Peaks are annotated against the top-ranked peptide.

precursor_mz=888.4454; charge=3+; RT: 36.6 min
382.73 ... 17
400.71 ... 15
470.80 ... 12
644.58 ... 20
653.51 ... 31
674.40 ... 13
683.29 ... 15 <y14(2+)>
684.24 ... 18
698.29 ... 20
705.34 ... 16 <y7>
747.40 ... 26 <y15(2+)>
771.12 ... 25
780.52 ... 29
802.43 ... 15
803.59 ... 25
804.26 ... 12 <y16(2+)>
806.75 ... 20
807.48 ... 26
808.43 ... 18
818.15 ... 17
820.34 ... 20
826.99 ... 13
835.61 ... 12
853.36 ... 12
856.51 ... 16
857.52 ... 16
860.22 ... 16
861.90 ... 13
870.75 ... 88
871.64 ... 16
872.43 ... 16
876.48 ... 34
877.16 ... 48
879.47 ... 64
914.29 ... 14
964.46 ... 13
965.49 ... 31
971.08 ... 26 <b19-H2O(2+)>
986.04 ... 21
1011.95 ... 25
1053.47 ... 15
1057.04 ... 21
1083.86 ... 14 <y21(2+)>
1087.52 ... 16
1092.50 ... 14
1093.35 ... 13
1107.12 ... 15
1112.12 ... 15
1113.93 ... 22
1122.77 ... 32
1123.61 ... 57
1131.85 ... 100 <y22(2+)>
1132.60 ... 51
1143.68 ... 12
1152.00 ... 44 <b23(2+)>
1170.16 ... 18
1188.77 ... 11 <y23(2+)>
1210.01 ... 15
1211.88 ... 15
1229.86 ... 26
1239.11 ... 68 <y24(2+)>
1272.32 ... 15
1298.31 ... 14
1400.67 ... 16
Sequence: SVTLPSTEEIIQGTNSSTLDSAAADR (0.90)
Formula: C109H183N31O46; Calculated monoisotopic mass: 2662.2933 Da; Explained intensity: 22%; Bonds covered: 9 of 25; Measured neutral mass: 2662.314 Da

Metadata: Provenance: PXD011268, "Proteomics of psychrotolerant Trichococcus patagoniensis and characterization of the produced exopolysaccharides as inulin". The analysed material came from Trichococcus patagoniensis. Recorded for this sample: strain: DSM 18806T; material: cells; treatment: growth at 0 °C; extract: French press lysate, in-gel tryptic digest; fraction: gel slice b. Digested with trypsin. Mass spectrometer: LTQ Orbitrap. Fragmentation method: CID. The fragment scans are low resolution (about ±0.5 m/z).